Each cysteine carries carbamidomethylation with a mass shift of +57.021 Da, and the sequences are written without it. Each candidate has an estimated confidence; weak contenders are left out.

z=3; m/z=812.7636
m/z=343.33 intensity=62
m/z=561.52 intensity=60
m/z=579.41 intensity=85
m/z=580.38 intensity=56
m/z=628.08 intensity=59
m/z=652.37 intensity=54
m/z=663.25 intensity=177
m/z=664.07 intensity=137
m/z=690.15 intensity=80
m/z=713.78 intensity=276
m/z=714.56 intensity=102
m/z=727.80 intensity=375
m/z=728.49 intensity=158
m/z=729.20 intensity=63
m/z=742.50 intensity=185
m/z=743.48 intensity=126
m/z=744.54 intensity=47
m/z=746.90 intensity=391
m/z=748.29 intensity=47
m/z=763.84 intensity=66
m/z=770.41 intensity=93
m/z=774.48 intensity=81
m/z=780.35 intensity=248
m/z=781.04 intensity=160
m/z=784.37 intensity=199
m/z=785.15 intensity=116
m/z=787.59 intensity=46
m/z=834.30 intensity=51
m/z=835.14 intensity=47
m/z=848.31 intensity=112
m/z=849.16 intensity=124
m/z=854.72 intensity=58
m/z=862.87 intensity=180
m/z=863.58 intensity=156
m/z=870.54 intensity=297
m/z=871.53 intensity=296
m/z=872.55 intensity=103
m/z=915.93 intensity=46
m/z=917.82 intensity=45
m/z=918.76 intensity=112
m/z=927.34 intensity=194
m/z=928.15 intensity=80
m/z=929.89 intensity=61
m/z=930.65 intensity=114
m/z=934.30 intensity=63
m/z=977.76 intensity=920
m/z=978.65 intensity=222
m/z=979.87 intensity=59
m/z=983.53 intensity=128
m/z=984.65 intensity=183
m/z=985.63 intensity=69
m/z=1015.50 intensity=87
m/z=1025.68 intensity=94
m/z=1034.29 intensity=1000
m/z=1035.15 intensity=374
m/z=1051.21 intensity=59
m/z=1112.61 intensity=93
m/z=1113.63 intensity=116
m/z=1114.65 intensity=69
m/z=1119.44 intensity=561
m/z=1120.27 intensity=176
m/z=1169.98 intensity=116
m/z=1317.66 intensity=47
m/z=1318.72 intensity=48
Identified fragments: 579.41 = y5, 742.50 = y6, 870.54 = y7, 983.53 = y8, 663.25 = y11++, 834.30 = y14++, 862.87 = y15++, 770.41 = b8, 1112.61 = b11, 727.80 = b14++, 784.37 = b15++, 848.31 = b16++, 929.89 = b17++, 343.33 = a4
Putative peptide: VTGIITQGARDFGHIQYVAAYR (prob. 90%)
Mods: none
Monoisotopic mass: 2435.2710 Da
Protein match: Lactadherin (MFGE8, Q95114)
Taxon: Bos taurus
Observed mass: 2435.269 Da

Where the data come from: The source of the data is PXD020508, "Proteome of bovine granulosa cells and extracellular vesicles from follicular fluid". Sample source (organism): Bos taurus. The sample: material: follicular fluid extracellular vesicles; setting: small antral follicles 3-6 mm; extract: SDS-PAGE 10 bands, in-gel trypsin digest. The enzyme used for digestion was trypsin. Data acquired on LTQ Orbitrap Velos. Fragment m/z values are accurate only to about 0.5.